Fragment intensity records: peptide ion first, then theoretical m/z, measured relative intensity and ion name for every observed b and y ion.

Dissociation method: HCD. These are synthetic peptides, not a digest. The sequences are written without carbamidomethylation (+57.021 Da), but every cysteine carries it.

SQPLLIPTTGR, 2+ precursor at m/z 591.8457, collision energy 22
> 216.098 240 [b2]
> 313.151 10 [b3]
> 426.235 30 [b4]
> 484.300 999 [y9++]
> 531.289 250 [y5]
> 539.319 60 [b5]
> 644.373 120 [y6]
> 652.403 50 [b6]
> 757.457 90 [y7]
> 870.541 20 [y8]
> 967.594 400 [y9]

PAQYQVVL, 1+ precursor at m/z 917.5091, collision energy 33
> 169.097 100 [b2]
> 297.156 999 [b3]
> 460.219 340 [b4]
> 588.278 490 [b5]
> 687.346 310 [b6]
> 786.414 60 [b7]

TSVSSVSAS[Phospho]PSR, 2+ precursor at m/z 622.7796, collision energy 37
> 175.119 460 [y1]
> 189.087 799 [b2]
> 288.155 90 [b3]
> 359.204 999 [y3]
> 375.187 100 [b4]
> 526.202 80 [y4]
> 597.239 80 [y5]
> 684.271 410 [y6]
> 783.340 150 [y7]
> 870.372 180 [y8]
> 957.404 410 [y9]
> 1056.472 90 [y10]

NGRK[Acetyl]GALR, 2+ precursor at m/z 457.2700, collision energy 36
> 172.072 50 [b2]
> 175.119 999 [y1]
> 288.203 100 [y2]
> 293.687 40 [y5++]
> 313.672 40 [b6++]
> 328.173 140 [b3]
> 359.240 50 [y3]
> 416.262 599 [y4]
> 586.367 649 [y5]
> 626.337 460 [b6]
> 739.421 280 [b7]